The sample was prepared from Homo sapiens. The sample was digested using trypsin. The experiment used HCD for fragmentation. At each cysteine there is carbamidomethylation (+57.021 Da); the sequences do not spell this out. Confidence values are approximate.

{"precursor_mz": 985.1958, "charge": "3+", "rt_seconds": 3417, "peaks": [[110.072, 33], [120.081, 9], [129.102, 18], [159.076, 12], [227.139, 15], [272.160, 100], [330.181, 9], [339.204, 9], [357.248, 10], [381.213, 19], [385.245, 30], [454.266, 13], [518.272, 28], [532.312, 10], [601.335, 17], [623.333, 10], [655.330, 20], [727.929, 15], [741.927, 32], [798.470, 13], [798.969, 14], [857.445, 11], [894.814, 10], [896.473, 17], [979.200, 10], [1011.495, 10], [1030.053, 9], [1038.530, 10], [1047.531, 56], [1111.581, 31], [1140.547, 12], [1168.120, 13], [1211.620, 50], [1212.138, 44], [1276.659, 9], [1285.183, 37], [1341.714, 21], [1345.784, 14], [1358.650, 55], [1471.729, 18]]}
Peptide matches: {"SAIIFSIKPLQFHIFAEDQLHHSFK": "secure, 99%"}
Calculated mass: 2952.5650 Da; Precursor mass error: +0.2 ppm; Matched intensity: 77%; Bond coverage: 16 of 24; From protein: Glucoside xylosyltransferase 1 (GXYLT1, Q4G148); Order taken from the database: S1-A2, P9-F12, F15-A16, Q19-L20, S23-K25
Peaks accounted for:
381.213: y3 +SFK
518.272: y4 +H
655.330: y5 +H
896.473: y7 +QL
1011.495: y8 +D
1140.547: y9 +E
1358.650: y11 +FA
1471.729: y12 +I
1047.531: y17++
1111.581: y18++ +K
1168.120: y19++ +I
1341.714: y22++ +IFS
894.814: y22+++
159.076: b2 +SA
272.160: b3 +I
385.245: b4 +I
532.312: b5 +F
1345.784: b12
741.927: b13++ +H
798.470: b14++ +I
129.102: y1-H2O
1038.530: y17-H2O++
1276.659: y21-NH3++
601.335: b6-H2O
357.248: a4
979.200: prec-H2O+++
339.204: internal PLQ
623.333: internal PLQFH
110.072: immonium H
120.081: immonium F
798.969: b14++ isotope